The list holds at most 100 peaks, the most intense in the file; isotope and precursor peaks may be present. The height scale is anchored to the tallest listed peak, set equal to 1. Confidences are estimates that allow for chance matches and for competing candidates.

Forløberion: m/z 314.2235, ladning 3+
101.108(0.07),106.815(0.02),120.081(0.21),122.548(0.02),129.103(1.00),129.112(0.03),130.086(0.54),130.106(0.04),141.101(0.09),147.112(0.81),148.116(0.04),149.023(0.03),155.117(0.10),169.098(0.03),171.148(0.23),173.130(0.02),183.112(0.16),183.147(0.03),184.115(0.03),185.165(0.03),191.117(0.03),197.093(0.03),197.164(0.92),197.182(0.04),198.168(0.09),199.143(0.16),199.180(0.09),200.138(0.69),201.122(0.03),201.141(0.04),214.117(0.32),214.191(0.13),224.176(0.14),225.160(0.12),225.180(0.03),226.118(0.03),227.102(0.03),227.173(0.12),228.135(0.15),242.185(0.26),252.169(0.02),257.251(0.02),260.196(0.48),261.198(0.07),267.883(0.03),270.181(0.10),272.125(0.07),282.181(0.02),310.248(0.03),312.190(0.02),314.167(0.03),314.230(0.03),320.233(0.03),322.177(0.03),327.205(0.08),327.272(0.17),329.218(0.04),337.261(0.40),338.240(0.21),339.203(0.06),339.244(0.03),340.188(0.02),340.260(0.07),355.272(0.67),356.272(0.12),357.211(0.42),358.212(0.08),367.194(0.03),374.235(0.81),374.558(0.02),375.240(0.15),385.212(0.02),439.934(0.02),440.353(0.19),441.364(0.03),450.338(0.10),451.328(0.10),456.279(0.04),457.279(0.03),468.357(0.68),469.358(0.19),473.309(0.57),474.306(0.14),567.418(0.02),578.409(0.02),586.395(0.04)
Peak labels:
147.11	y1
260.20	y2
374.24	y3
473.31	y4
586.40	y5
242.19	b2
355.27	b3
468.36	b4
567.42	b5
129.10	y1-H2O
130.09	y1-NH3
357.21	y3-NH3
456.28	y4-NH3
224.18	b2-H2O
225.16	b2-NH3
337.26	b3-H2O
338.24	b3-NH3
450.34	b4-H2O
451.33	b4-NH3
101.11	a1
214.19	a2
327.27	a3
199.18	int. LL-CO
200.14	int. NL-CO
214.12	int. VN
227.17	int. LL
228.14	int. NL
327.21	int. LVN
340.26	int. LLL
130.11	y1-H2O+i
148.12	y1+i
201.14	int. NL-CO+i
225.18	b2-H2O+i
261.20	y2+i
339.24	b3-NH3+i
356.27	b3+i
358.21	y3-NH3+i
375.24	y3+i
469.36	b4+i
Top candidate: KLLLVNLK
ID confidence: 99%
PTMs: none | Calculated mass: 939.6481 Da | Precursor mass error: +0.6 ppm | Bond coverage: 6 of 7 | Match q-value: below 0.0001 | Measured neutral mass: 939.649 Da | Residues whose order the peaks leave open: K1-L2

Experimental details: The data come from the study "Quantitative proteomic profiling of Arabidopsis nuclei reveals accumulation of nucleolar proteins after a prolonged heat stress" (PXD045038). Source organism: Arabidopsis thaliana. The study asks how heat stress changes the nuclear proteome of Arabidopsis seedlings. Nuclei were isolated from 15-day-old Col-0 seedlings at 22 °C, after 37 °C for 4 h or 24 h, and after 24 h recovery at 22 °C, with three biological replicates each, and analysed by label-free quantification. The sample: strain: Col-0; material: seedling nuclei; time: 15-day-old seedlings; medium: MS medium with 1% sucrose; extract: nuclear protein extract. Protein digestion was performed with trypsin. Acquisition instrument: Q Exactive Plus.